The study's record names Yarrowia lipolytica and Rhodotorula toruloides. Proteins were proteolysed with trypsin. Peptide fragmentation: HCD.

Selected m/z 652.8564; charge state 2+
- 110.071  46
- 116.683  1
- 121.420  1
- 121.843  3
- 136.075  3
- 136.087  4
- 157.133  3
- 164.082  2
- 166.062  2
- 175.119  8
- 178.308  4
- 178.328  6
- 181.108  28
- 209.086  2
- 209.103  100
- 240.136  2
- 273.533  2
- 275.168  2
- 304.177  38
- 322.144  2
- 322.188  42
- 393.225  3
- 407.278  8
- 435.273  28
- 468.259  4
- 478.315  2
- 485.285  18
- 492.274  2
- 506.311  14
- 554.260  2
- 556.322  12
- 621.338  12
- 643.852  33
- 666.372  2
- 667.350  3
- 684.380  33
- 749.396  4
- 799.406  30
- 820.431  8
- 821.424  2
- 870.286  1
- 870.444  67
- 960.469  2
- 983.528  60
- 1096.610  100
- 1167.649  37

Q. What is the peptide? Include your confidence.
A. HALLADQAPAAAR (0.99)

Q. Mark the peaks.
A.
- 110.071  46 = imm. H
- 116.683  1 = ?
- 121.420  1 = ?
- 121.843  3 = ?
- 136.075  3 = ?
- 136.087  4 = ?
- 157.133  3 = ?
- 164.082  2 = ?
- 166.062  2 = ?
- 175.119  8 = y1
- 178.308  4 = ?
- 178.328  6 = ?
- 181.108  28 = a2
- 209.086  2 = ?
- 209.103  100 = b2
- 240.136  2 = internal APA
- 273.533  2 = ?
- 275.168  2 = ?
- 304.177  38 = b3-H2O
- 322.144  2 = ?
- 322.188  42 = b3
- 393.225  3 = ?
- 407.278  8 = a4
- 435.273  28 = b4
- 468.259  4 = y5-NH3
- 478.315  2 = a5
- 485.285  18 = y5
- 492.274  2 = ?
- 506.311  14 = b5
- 554.260  2 = ?
- 556.322  12 = y6
- 621.338  12 = b6
- 643.852  33 = precursor-H2O++
- 666.372  2 = ?
- 667.350  3 = y7-NH3
- 684.380  33 = y7
- 749.396  4 = b7
- 799.406  30 = y8
- 820.431  8 = b8
- 821.424  2 = ?
- 870.286  1 = ?
- 870.444  67 = y9
- 960.469  2 = ?
- 983.528  60 = y10
- 1096.610  100 = y11
- 1167.649  37 = y12

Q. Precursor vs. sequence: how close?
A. That is an error of -1.1 ppm, since the calculated m/z is 652.8571.